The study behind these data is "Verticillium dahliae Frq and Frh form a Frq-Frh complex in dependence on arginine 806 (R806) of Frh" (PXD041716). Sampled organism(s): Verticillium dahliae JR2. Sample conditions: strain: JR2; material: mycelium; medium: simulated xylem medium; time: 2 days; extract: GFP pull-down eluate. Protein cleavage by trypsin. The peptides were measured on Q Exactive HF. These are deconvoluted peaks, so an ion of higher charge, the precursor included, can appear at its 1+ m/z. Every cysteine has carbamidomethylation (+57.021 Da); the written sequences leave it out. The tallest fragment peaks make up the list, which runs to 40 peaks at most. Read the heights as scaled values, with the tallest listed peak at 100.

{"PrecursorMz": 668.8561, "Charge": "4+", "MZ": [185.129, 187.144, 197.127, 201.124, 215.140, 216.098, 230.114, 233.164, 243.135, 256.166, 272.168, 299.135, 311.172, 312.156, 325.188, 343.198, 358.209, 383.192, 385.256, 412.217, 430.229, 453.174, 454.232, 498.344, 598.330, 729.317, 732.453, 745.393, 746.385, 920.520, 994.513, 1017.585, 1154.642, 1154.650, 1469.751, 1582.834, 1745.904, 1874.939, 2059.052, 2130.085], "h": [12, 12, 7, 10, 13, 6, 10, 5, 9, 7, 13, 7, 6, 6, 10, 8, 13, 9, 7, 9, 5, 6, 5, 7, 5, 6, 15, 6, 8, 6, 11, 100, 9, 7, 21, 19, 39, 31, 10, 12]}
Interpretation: ITQSLAALEYLDEAHPSTPHLLPR
Conf.: almost certain
Modifications: none; Molecular formula: C120H190N32O37; Monoisotopic mass: 2671.3970 Da; Precursor mass error: -0.6 ppm; Share of listed intensity explained: 85%; Cleavages seen: 17 of 23; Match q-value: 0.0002; Protein: Maleylacetoacetate isomerase (BJF96_g5659, A0A2J8C1H7); Protein's organism: Verticillium dahliae; Measured neutral mass: 2671.395 Da; Order not shown by the fragments: I1-T2, D12-A14, S17-T18, P19-H20, P23-R24
Peaks accounted for:
y2	272.168
y3	385.256
y4	498.344
y6	732.453
y8	920.520
y9	1017.585
y10	1154.642
y13	1469.751
y14	1582.834
y15	1745.904
y16	1874.939
y17++	994.513
y18	2059.052
y19	2130.085
b2	215.140
b3	343.198
b4	430.229
b2-H2O	197.127
b3-H2O	325.188
b4-H2O	412.217
a2	187.144
internal LA	185.129
internal SL	201.124
internal QS	216.098
internal TQ	230.114
internal LE	243.135
internal LAA	256.166
internal PSTP	383.192
internal DEAH	453.174